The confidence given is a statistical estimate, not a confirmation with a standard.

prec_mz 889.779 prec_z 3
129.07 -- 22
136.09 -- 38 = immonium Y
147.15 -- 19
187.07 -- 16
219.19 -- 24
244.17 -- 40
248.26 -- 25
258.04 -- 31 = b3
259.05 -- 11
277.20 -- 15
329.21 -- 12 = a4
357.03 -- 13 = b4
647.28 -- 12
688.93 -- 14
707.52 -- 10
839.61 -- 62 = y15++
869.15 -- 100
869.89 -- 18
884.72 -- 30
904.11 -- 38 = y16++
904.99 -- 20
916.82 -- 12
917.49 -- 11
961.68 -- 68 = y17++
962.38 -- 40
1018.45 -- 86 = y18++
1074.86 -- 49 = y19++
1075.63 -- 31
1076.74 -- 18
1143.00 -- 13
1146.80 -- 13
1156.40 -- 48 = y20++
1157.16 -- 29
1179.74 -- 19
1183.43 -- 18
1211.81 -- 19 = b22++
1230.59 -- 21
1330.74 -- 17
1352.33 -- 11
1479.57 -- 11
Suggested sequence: AADVYLIDEPSAYLDSEQRLTAAR
Confidence in the match: fairly confident
Theoretical neutral mass: 2666.3188 Da
Share of listed intensity explained: 42%
Cleavages seen: 8 of 23
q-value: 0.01
Neutral mass: 2666.315 Da

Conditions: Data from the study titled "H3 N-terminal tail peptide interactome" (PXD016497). Origin (species): Xenopus laevis. Sample conditions: material: egg extract; extract: biotinylated H3.3 N-terminal tail peptide pull-down, streptavidin beads. The digestion used trypsin. Fragmentation: HCD; instrument: Orbitrap Fusion. Fragments were measured at unit resolution, so match them within 0.5 m/z.